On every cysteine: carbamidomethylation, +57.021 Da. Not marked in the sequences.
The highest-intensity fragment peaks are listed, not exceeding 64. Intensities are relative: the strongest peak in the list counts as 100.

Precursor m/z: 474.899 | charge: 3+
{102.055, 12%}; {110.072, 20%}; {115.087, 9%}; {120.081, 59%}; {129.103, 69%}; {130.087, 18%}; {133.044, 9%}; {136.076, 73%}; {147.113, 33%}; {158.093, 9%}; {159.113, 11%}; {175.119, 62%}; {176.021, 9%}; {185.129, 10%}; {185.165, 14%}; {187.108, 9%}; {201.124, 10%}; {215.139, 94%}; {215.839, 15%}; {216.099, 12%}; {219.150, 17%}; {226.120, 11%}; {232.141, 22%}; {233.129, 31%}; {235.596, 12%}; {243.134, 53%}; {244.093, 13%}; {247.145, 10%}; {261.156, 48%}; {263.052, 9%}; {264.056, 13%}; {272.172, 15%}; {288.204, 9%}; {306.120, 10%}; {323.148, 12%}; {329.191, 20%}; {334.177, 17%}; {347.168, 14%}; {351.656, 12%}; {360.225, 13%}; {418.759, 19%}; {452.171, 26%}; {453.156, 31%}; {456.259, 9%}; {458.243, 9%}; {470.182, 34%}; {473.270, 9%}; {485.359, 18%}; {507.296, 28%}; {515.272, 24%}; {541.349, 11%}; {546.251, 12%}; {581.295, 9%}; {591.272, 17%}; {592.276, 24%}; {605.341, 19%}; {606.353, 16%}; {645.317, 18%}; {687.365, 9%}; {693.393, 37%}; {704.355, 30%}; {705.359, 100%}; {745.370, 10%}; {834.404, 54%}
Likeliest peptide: QHGM[+15.9949]PYSVFVNK
How sure: high, 99%
Modified residues: oxidation on M4
Monoisotopic mass: 1421.6762 Da
Intensity explained: 37%
From protein: 50S ribosomal protein L20 (Esi_0047_0056, D7G284)
Residues: 65-76
Protein's organism: Ectocarpus siliculosus
Observed mass: 1421.675 Da
Order not shown by the fragments: Q1-G3, P5-Y6
Marked peaks: 147.113 -> y1 | 261.156 -> y2 | 360.225 -> y3 | 507.296 -> y4 | 606.353 -> y5 | 693.393 -> y6 | 323.148 -> b3 | 470.182 -> b4 | 235.596 -> b4++ | 129.103 -> y1-H2O | 130.087 -> y1-NH3 | 306.120 -> b3-NH3 | 452.171 -> b4-H2O | 453.156 -> b4-NH3 | 334.177 -> int SVF | 110.072 -> imm. H | 120.081 -> imm. F | 136.076 -> imm. Y

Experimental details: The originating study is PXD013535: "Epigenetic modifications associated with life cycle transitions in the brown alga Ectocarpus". Organism of origin: Ectocarpus siliculosus. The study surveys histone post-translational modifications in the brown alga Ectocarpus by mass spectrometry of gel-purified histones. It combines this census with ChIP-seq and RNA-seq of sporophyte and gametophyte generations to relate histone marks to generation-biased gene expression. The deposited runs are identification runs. Experimental condition: strain: Ec32; material: histones from isolated nuclei; extract: acid-extracted histones, SDS-PAGE gel band, protease digest. Digestion protease: trypsin. Precursors were fragmented using HCD; instrument: Q Exactive HF-X.